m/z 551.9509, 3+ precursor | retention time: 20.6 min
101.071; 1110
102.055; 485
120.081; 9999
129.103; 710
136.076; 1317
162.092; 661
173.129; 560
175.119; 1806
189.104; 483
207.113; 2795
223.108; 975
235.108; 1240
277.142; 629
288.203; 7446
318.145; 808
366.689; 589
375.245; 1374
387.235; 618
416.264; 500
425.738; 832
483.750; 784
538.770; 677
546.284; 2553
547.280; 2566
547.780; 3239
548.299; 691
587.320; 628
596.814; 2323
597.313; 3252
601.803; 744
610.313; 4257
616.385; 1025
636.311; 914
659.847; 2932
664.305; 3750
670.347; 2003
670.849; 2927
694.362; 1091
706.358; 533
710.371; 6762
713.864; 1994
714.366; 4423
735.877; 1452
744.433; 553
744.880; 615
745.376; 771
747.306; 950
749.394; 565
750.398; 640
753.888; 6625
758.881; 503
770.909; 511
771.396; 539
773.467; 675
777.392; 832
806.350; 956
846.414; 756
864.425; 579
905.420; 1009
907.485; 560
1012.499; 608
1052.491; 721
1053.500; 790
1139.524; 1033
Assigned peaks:
  101.071 imm(Q)
  120.081 imm(F)
  175.119 y1
  207.113 a2
  235.108 b2
  318.145 b3-H2O
  546.284 y10^2+
  587.320 y5
  601.803 y11-NH3^2+
  610.313 y11^2+
  659.847 y12^2+
  710.371 y13^2+
  744.880 y14-H2O^2+
  745.376 y14-NH3^2+
  753.888 y14^2+
First choice: FSTVQGFRGSPDTVR
Posterior probability: 99%
Modifications: none; Calculated monoisotopic mass: 1652.8271 Da; Precursor error: +2.3 ppm; Intensity explained: 41%; Bonds covered: 7 of 14; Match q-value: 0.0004; Protein match: Catalase (Amuc_2070, B2UPA8); Protein positions: 164-178; Taxon: Akkermansia muciniphila; Neutral mass: 1652.831 Da; Residues the ladder does not order: G6-S10, P11-V14

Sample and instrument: The sample analysed here came from Akkermansia muciniphila ATCC BAA-835. Digestion: trypsin. Run on Orbitrap Exploris 480, fragmented with HCD.